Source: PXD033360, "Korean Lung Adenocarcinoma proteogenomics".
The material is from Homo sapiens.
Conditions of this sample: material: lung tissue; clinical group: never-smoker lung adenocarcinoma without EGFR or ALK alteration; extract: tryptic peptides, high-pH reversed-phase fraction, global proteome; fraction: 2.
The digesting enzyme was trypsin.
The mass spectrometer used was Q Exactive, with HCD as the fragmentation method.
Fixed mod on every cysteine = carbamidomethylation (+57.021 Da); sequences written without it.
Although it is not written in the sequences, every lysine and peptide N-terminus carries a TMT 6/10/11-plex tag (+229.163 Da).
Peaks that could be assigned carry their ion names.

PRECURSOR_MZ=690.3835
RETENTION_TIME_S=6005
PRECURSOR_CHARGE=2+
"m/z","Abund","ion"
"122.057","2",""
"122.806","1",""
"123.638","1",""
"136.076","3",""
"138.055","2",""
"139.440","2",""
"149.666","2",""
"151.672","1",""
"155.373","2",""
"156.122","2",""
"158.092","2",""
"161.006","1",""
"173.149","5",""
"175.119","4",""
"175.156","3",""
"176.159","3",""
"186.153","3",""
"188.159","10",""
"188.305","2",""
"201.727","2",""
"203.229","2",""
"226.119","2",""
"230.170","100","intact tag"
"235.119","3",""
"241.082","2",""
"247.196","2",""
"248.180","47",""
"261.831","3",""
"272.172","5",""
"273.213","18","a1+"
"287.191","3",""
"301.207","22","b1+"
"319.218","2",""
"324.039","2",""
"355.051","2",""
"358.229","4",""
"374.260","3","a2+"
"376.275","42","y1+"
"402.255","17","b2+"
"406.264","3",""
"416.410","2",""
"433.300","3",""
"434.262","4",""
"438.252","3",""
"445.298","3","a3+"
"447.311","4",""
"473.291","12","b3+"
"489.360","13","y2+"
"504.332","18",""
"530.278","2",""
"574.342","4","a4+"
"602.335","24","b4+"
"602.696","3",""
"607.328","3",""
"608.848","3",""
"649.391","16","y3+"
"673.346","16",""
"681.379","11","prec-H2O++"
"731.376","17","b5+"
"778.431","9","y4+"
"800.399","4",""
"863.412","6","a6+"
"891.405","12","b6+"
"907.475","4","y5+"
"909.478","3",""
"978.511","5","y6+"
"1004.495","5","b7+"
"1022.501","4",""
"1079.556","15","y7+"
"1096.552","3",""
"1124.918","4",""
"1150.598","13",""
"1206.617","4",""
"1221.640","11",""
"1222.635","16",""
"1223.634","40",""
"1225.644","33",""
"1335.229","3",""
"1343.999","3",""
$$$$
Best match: ATAEECLK
ID confidence: almost certain, 99%
Protein: Serine/threonine-protein kinase 17A (STK17A, Q9UEE5)
Precursor neutral mass: 1378.752 Da